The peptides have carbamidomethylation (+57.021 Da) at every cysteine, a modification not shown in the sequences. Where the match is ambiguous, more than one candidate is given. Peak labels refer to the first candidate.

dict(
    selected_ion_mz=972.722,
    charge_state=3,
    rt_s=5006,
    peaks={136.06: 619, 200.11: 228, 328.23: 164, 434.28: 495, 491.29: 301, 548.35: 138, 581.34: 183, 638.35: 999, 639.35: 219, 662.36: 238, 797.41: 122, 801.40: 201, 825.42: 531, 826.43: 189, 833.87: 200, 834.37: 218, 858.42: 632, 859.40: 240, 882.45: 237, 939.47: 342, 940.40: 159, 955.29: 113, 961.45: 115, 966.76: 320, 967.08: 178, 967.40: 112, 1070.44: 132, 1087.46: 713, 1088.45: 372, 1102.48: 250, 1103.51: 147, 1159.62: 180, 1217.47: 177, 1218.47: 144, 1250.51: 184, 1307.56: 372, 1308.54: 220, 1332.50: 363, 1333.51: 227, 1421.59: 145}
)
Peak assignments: 434.28 (y(4)), 581.34 (y(5)), 638.35 (y(6)), 801.40 (y(7)), 858.42 (y(8)), 1087.46 (y(10)), 1250.51 (y(11)), 1307.56 (y(12)), 1421.59 (y(13)), 200.11 (b(1)), 328.23 (b(3)), 491.29 (b(4)), 548.35 (b(5)), 662.36 (b(7)), 825.42 (b(8)), 882.45 (b(9)), 939.47 (b(10)), 1102.48 (b(11)), 1217.47 (b(12)), 1332.50 (b(13)), 833.87 (b(16)++), 1070.44 (y(10)-NH3), 1159.62 (b(22)-H2O++), 797.41 (a(8)), 966.76 (p-H2O+++), 136.06 (Imm-Y), 639.35 (y(6) isotope), 826.43 (b(8) isotope), 859.40 (y(8) isotope), 940.40 (b(10) isotope), 1088.45 (y(10) isotope), 1103.51 (b(11) isotope), 1218.47 (b(12) isotope), 1308.54 (y(12) isotope), 1333.51 (b(13) isotope)
Sequences that fit:
  (+43.01)-RGAYGGGYGGYDDYNGYNDGYGFGSDR (confidence 85%)
Explained intensity: 93% | Stretches of unproven order: G2-A3, N18-D19, G24-R27

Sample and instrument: The biological source of the sample is Homo sapiens. Enzymatic digestion was performed using trypsin. The instrument in this experiment was Orbitrap Fusion Lumos; ions were fragmented by HCD. MS2 resolution: low (0.5 m/z tolerance).